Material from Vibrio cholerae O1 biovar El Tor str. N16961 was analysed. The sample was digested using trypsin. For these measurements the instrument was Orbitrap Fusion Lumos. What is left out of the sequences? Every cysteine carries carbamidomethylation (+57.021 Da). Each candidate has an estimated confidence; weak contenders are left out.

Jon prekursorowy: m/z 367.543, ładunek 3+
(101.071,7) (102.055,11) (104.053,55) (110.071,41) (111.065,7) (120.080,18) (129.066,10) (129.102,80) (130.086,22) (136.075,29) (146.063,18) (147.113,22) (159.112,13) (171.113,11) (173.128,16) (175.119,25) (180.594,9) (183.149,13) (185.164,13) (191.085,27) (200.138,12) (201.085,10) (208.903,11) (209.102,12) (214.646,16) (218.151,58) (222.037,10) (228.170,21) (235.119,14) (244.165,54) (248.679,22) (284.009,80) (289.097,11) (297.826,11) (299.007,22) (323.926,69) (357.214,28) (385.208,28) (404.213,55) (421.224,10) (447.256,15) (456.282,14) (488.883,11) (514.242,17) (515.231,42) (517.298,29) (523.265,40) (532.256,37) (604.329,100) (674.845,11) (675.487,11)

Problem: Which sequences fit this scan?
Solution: VKEVLQCPK
Reliability: confident

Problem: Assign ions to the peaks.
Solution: 101.071 [imm(Q)]; 102.055 [imm(E)]; 129.102 [y1-H2O]; 130.086 [y1-NH3]; 147.113 [y1]; 228.170 [b2]; 244.165 [y2]; 357.214 [b3]; 456.282 [b4]; 514.242 [y4-H2O]; 515.231 [y4-NH3]; 532.256 [y4]

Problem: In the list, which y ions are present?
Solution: y1, y2 and y4.

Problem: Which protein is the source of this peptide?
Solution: Chemotaxis protein CheV (VC_2202, Q9KQ05), residues 40 to 48.